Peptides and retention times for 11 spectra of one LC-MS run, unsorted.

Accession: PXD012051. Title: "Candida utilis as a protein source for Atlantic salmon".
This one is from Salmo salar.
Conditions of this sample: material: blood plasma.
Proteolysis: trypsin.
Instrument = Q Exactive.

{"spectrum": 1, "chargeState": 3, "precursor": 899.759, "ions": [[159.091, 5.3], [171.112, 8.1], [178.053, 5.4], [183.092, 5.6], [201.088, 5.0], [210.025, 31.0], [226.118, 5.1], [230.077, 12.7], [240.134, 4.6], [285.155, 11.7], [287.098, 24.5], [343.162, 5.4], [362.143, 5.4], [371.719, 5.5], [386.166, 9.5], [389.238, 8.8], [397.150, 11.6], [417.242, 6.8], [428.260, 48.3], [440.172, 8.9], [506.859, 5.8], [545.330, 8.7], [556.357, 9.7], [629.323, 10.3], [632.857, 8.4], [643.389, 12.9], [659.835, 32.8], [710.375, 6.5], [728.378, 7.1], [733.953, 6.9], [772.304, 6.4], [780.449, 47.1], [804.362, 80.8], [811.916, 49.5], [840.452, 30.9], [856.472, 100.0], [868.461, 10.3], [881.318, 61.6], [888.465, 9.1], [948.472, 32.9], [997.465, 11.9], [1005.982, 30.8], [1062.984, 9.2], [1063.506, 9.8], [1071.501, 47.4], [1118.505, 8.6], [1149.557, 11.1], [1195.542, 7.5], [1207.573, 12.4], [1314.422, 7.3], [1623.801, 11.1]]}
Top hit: AVNDGVMDC(+57.02)LGGEDEINKHSKPVGR - very strong, 99%
Fragment annotation:
y4	428.260
y5 +K	556.357
y6 +S	643.389
y7 +H	780.449
y11²⁺	632.857
y15²⁺	811.916
y16²⁺ +L	868.461
y17²⁺ +C(+57.02)	948.472
y18²⁺ +D	1005.982
y19²⁺ +M	1071.501
y21²⁺ +GV	1149.557
b2 +AV	171.112
b3 +N	285.155
y18-NH3²⁺	997.465
y19-NH3²⁺	1062.984
b5-NH3	440.172
internal-NDG	287.098
internal-VNDG	386.166
RT: 52.4 min

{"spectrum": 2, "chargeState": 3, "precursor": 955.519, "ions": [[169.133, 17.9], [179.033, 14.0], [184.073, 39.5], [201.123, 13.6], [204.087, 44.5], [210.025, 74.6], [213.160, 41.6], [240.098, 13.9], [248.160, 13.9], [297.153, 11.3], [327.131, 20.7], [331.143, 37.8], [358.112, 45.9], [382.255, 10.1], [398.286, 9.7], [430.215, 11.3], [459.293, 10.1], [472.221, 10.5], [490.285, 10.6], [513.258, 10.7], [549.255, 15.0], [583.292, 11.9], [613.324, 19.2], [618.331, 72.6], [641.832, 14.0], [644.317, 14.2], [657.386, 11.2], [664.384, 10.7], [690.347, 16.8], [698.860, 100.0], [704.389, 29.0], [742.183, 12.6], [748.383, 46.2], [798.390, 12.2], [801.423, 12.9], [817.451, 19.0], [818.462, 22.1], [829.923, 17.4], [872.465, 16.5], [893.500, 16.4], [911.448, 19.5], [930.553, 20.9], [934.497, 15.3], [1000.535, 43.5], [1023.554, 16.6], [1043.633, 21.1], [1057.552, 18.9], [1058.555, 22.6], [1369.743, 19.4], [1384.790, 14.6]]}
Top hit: ISNVHLHAQGPAGNVYYLLLDVLETK - very strong, 99%
Fragment annotation:
y2 +TK	248.160
y4 +LE	490.285
y6 +DV	704.389
y7 +L	817.451
y8 +L	930.553
y9 +L	1043.633
y11 +YY	1369.743
b2 +IS	201.123
b6	664.384
b7 +H	801.423
b8 +A	872.465
b9 +Q	1000.535
b10 +G	1057.552
b12²⁺ +PA	613.324
b13²⁺ +G	641.832
b14²⁺ +N	698.860
b15²⁺ +V	748.383
b16²⁺ +Y	829.923
b17²⁺ +Y	911.448
y19-H2O²⁺	1023.554
b3-H2O	297.153
b14-NH3²⁺	690.347
internal-VL	213.160
internal-YY	327.131
b10 13C	1058.555
RT: 126.6 min

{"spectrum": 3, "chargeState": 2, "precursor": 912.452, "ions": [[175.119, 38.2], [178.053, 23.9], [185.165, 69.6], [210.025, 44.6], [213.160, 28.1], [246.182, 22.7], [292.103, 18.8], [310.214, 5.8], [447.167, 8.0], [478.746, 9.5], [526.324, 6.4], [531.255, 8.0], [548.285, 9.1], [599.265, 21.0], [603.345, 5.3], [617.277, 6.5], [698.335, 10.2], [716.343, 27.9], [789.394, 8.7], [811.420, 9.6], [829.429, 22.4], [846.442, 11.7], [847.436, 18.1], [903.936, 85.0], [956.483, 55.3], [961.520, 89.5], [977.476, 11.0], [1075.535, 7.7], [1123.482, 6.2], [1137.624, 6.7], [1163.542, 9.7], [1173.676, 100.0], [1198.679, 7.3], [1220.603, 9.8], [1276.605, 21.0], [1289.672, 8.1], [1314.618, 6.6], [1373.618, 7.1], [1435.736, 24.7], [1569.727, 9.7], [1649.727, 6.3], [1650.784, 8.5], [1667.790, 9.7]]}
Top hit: RVYEIGEEVTLAC(+57.02)ER - very strong, 99%
Fragment annotation:
y1 +R	175.119
y8	977.476
y10 +GE	1163.542
y11 +I	1276.605
y14 +VYE	1667.790
b4	548.285
b7 +IGE	847.436
b9 +EV	1075.535
b11 +TL	1289.672
y3-NH3	447.167
y14-NH3	1650.784
b4-NH3	531.255
b7-H2O	829.429
prec-NH3²⁺	903.936
RT: 66.1 min

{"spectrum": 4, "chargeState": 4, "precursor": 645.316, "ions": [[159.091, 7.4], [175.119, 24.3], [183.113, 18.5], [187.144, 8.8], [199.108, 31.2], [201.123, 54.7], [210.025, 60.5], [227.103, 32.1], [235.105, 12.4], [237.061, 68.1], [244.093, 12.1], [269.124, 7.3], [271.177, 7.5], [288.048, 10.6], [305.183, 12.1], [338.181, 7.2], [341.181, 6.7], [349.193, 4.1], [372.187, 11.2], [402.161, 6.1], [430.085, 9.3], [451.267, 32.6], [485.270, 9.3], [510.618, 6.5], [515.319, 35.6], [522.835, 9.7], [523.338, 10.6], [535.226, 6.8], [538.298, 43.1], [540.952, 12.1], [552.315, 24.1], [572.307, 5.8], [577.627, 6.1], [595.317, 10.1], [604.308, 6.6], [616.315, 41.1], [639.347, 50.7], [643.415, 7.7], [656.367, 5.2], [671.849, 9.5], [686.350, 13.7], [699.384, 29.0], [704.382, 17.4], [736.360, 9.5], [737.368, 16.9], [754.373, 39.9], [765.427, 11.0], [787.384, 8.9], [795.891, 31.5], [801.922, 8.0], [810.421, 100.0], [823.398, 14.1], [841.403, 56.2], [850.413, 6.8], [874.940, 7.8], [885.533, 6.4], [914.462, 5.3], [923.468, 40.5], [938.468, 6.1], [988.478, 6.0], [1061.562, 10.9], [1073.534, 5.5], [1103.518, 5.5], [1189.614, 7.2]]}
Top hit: KGADLSKDFVQGTQDFSDTSYIR - very strong, 99%
Fragment annotation:
y1 +R	175.119
y3 +YI	451.267
y4 +S	538.298
y5 +T	639.347
y6 +D	754.373
y7 +S	841.403
y8 +F	988.478
y19³⁺	736.360
b4	372.187
b5 +L	485.270
b6 +S	572.307
b10	1061.562
b11 +Q	1189.614
b11²⁺	595.317
b15²⁺	795.891
y2-NH3	271.177
y7-H2O	823.398
b15-NH3²⁺	787.384
internal-GAD	244.093
internal-GTQD	402.161
RT: 80.1 min

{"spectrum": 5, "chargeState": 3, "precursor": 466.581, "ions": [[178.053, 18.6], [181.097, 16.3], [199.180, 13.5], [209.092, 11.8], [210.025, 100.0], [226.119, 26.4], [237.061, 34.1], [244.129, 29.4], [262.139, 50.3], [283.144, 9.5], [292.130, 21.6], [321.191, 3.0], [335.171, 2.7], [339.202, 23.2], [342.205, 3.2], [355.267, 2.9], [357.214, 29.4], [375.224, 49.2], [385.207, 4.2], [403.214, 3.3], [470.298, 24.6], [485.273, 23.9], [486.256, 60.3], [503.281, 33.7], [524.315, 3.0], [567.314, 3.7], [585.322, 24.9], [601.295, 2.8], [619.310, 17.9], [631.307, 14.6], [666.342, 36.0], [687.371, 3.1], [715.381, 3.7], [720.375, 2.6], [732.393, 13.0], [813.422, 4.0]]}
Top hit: DKLIDFYQLDK - very strong, 99%
Fragment annotation:
y2 +DK	262.139
y3 +L	375.224
y4 +Q	503.281
y5 +Y	666.342
y6 +F	813.422
b2 +DK	244.129
b3 +L	357.214
b4 +I	470.298
b5 +D	585.322
b6 +F	732.393
y4-H2O	485.273
y4-NH3	486.256
b2-H2O	226.119
b3-H2O	339.202
b5-H2O	567.314
internal-YQ	292.130
internal-LID	342.205
RT: 83.2 min

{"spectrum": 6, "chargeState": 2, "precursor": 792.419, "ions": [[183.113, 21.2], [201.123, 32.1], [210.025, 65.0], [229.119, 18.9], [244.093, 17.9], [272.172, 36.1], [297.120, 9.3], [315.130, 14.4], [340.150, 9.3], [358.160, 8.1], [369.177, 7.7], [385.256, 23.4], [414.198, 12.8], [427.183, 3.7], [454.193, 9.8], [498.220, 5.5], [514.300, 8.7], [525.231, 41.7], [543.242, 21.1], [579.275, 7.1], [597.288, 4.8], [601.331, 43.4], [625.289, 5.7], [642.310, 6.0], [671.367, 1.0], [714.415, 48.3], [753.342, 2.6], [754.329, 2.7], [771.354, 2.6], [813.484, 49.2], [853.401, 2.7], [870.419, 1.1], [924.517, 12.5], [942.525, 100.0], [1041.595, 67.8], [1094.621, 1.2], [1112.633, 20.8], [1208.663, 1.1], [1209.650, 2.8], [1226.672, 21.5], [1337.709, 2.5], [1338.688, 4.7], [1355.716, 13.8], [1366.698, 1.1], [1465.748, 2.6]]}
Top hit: EVENAVEVISEIPR - very strong, 99%
Fragment annotation:
y2 +PR	272.172
y3 +I	385.256
y4 +E	514.300
y5 +S	601.331
y6 +I	714.415
y7 +V	813.484
y8 +E	942.525
y9 +V	1041.595
y10 +A	1112.633
y11 +N	1226.672
y12 +E	1355.716
b2 +EV	229.119
b3 +E	358.160
b5 +NA	543.242
b6 +V	642.310
b7 +E	771.354
b8 +V	870.419
y8-H2O	924.517
y10-H2O	1094.621
y11-H2O	1208.663
y11-NH3	1209.650
y12-H2O	1337.709
y12-NH3	1338.688
b3-H2O	340.150
b4-H2O	454.193
b5-H2O	525.231
b6-NH3	625.289
b7-H2O	753.342
b7-NH3	754.329
b8-NH3	853.401
a2	201.123
internal-EN	244.093
internal-ENA-H2O	297.120
internal-ENA	315.130
internal-VENA	414.198
RT: 98.3 min

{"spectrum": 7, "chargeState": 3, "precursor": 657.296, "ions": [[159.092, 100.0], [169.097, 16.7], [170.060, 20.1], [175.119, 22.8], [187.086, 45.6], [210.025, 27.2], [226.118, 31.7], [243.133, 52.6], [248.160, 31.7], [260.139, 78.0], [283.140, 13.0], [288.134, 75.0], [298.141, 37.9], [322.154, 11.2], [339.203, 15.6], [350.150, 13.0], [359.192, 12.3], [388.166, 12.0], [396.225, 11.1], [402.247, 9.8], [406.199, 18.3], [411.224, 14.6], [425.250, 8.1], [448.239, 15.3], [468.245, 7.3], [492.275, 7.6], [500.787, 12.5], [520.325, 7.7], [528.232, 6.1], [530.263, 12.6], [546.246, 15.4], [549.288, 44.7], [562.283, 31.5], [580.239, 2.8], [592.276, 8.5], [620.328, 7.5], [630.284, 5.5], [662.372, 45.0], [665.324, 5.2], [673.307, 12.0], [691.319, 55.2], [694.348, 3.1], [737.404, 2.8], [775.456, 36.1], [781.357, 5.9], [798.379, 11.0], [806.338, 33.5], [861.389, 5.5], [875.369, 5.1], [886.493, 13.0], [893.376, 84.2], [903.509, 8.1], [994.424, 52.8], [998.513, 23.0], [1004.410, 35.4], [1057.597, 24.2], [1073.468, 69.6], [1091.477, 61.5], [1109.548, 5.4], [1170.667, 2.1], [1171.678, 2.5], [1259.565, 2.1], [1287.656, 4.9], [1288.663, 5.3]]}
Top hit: TWIEYWPTSDEC(+57.02)NIR - very strong, 99%
Fragment annotation:
y1 +R	175.119
y3 +NI	402.247
y4 +C(+57.02)	562.283
y5 +E	691.319
y6 +D	806.338
y7 +S	893.376
y8 +T	994.424
y9 +P	1091.477
y9²⁺	546.246
b2 +TW	288.134
b4 +IE	530.263
y5-H2O	673.307
y7-H2O	875.369
y9-H2O	1073.468
y10-H2O	1259.565
y10-H2O²⁺	630.284
b6-H2O	861.389
a2	260.139
internal-IE	243.133
internal-YW-CO	322.154
internal-YW	350.150
internal-C(+57.02)NI	388.166
internal-IEY	406.199
internal-WIEY	592.276
imm. W	159.092
RT: 102.4 min

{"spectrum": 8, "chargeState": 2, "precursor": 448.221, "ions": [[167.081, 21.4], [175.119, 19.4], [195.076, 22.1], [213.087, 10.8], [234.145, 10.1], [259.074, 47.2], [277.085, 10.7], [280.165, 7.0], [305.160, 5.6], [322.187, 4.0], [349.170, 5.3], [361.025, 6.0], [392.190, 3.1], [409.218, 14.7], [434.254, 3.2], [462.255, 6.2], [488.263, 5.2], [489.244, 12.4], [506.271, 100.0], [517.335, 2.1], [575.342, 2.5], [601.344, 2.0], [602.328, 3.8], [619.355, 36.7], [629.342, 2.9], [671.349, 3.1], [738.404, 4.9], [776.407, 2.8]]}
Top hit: EM(+15.99)LPSFR - very strong, 99%
Fragment annotation:
y1 +R	175.119
y2 +F	322.187
y3 +S	409.218
y4 +P	506.271
y5 +L	619.355
b2 +EM(+15.99)	277.085
y2-NH3	305.160
y3-NH3	392.190
y4-H2O	488.263
y4-NH3	489.244
y5-H2O	601.344
y5-NH3	602.328
b2-CH4SO	213.087
b2-H2O	259.074
RT: 54.0 min

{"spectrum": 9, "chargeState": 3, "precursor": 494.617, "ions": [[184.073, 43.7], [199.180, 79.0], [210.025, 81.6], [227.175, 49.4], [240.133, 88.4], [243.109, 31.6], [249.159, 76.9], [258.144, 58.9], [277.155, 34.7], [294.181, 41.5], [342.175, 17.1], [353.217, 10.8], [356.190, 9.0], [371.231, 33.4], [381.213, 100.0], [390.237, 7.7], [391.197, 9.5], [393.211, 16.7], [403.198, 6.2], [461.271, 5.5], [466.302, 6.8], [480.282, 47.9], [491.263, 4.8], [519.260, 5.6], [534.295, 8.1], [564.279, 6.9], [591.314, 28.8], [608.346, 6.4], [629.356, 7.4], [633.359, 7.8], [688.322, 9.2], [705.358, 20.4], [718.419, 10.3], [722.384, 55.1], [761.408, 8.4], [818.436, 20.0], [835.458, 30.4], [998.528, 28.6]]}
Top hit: GSLIIYLNQVSFK - very strong, 99%
Fragment annotation:
y2 +FK	294.181
y3 +S	381.213
y4 +V	480.282
y5 +Q	608.346
y6 +N	722.384
y7 +L	835.458
y8 +Y	998.528
b3 +GSL	258.144
b4 +I	371.231
y2-NH3	277.155
y5-NH3	591.314
y6-NH3	705.358
y7-NH3	818.436
y8-NH3²⁺	491.263
b3-H2O	240.133
b4-H2O	353.217
b5-H2O	466.302
internal-LI-CO	199.180
internal-LI	227.175
internal-NQ	243.109
internal-NQV	342.175
internal-LNQ	356.190
internal-IIY	390.237
internal-YLN	391.197
RT: 110.4 min

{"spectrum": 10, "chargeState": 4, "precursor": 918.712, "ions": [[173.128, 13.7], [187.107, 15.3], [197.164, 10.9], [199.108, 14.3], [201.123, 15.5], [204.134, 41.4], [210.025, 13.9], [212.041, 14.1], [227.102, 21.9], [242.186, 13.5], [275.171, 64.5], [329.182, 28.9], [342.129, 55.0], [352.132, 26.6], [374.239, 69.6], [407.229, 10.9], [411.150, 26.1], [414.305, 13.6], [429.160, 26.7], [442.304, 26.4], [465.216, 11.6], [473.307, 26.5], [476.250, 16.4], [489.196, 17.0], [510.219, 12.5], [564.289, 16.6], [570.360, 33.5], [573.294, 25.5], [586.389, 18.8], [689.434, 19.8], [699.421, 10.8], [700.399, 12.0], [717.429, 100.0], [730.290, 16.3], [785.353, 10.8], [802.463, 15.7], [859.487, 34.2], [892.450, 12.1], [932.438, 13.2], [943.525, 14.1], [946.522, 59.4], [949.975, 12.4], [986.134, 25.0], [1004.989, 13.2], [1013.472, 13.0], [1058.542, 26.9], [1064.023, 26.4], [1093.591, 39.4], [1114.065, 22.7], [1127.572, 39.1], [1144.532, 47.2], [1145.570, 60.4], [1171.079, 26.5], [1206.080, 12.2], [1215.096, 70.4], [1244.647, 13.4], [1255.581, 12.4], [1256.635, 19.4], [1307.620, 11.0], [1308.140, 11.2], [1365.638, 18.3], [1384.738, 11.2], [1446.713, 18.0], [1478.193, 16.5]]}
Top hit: KITVQFPEDSVSDVTQNHFDKYFSGSELVVAGK - very strong, 99%
Fragment annotation:
y2 +GK	204.134
y3 +A	275.171
y4 +V	374.239
y5 +V	473.307
y6 +L	586.389
y8 +SE	802.463
y9 +G	859.487
y10 +S	946.522
y11 +F	1093.591
y12 +Y	1256.635
y13 +K	1384.738
y16²⁺ +HFD	892.450
y19²⁺ +TQN	1064.023
y21²⁺ +DV	1171.079
y24²⁺ +SVS	1307.620
y27²⁺ +PED	1478.193
b2 +KI	242.186
b4 +TV	442.304
b5 +Q	570.360
b6 +F	717.429
b8 +PE	943.525
b9 +D	1058.542
b10 +S	1145.570
b10²⁺	573.294
b11 +V	1244.647
b13 +SD	1446.713
b20²⁺	1144.532
y2-NH3	187.107
y22-NH3²⁺	1206.080
b6-H2O	699.421
b6-NH3	700.399
b10-H2O	1127.572
b10-H2O²⁺	564.289
b18-NH3²⁺	1004.989
a4	414.305
a6	689.434
internal-TV-CO	173.128
internal-PE-CO	199.108
internal-TV	201.123
internal-PE	227.102
internal-TVQ	329.182
internal-PED	342.129
internal-PEDS	429.160
internal-TVQF	476.250
internal-FPED	489.196
RT: 99.5 min

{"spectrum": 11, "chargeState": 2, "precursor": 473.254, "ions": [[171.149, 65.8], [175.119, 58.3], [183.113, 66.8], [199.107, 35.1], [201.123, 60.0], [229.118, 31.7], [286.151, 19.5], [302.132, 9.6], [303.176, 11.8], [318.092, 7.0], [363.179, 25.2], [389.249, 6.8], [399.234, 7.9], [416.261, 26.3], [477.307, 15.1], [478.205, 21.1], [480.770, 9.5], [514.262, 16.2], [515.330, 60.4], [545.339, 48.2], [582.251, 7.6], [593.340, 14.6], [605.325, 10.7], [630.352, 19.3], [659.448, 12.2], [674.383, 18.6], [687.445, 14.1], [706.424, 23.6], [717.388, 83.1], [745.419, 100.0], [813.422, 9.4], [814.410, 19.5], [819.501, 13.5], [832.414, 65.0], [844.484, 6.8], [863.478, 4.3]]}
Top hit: LDSDVLQR - very strong, 99%
Fragment annotation:
y1 +R	175.119
y2 +Q	303.176
y3 +L	416.261
y4 +V	515.330
y5 +D	630.352
y6 +S	717.388
y7 +D	832.414
b2 +LD	229.118
y2-NH3	286.151
y3-NH3	399.234
y7-H2O	814.410
a2	201.123
internal-SDV	302.132
internal-DSD	318.092
RT: 42.9 min